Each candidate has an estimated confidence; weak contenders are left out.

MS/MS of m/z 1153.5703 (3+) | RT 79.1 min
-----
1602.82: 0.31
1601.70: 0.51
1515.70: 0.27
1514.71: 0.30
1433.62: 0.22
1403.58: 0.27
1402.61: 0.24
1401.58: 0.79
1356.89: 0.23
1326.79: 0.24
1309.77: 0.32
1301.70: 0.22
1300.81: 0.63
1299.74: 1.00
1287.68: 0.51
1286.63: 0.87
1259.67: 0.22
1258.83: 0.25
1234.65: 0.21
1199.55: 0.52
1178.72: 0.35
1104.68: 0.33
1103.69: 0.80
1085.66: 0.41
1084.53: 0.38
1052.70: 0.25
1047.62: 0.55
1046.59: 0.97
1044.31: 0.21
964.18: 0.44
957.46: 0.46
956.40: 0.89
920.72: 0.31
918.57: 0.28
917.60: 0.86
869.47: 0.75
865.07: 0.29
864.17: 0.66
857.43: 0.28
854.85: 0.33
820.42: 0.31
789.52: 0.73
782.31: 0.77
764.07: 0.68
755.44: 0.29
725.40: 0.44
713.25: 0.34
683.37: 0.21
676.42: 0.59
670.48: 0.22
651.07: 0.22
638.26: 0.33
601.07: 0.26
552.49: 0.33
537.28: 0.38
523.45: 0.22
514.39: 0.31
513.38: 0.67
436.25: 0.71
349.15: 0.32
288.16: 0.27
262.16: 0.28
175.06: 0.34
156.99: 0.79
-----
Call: RSLGVYLQEGPVGSTLSLSLDSDQSSGSTTSSSR
Match confidence: firm, 99%
Mods: none
Calculated mass: 3457.6809 Da
Precursor mass error: +2.4 ppm
Bonds covered: 25 of 33
Protein match: Myotubularin-related protein 5 (Sbf1, Q6ZPE2)
Location: 1707-1740
Order taken from the database: R1-V5, S14-L18
Assignments:
- 1299.74: b12
- 1046.59: b9
- 956.40: y10
- 1286.63: y13
- 917.60: b8
- 1103.69: b10
- 1401.58: y14
- 782.31: y8
- 869.47: y9
- 789.52: b7
- 436.25: y4
- 513.38: b5
- 1300.81: b12 M+1
- 676.42: b6
- 1047.62: b9 M+1
- 1199.55: y12
- 1601.70: y16
- 1287.68: y13 M+1
- 957.46: y10 M+1
- 964.18: b19-H2O++
- 725.40: y7
- 1085.66: b10-H2O
- 537.28: y5
- 1084.53: y11
- 1178.72: y24++
- 175.06: y1
- 1104.68: b10 M+1
- 638.26: y6
- 552.49: b10++
- 349.15: y3
- 514.39: b5 M+1
- 1602.82: y16 M+1
- 920.72: b18-H2O++
- 1514.71: y15
- 918.57: b8 M+1
- 262.16: y2
- 1515.70: y15 M+1
- 601.07: b11++
- 1402.61: y14 M+1
- 1326.79: y27-H2O++
- 1356.89: b13

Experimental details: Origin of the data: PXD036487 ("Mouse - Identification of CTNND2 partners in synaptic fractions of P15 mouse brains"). The analysed material came from Mus musculus. Conditions of this sample: strain: Swiss; material: brain synaptic membrane fraction; time: postnatal day 15. Protease: trypsin. Mass spectrometer: Orbitrap Fusion. Fragmentation method: HCD. The fragment scans are low resolution (about ±0.5 m/z).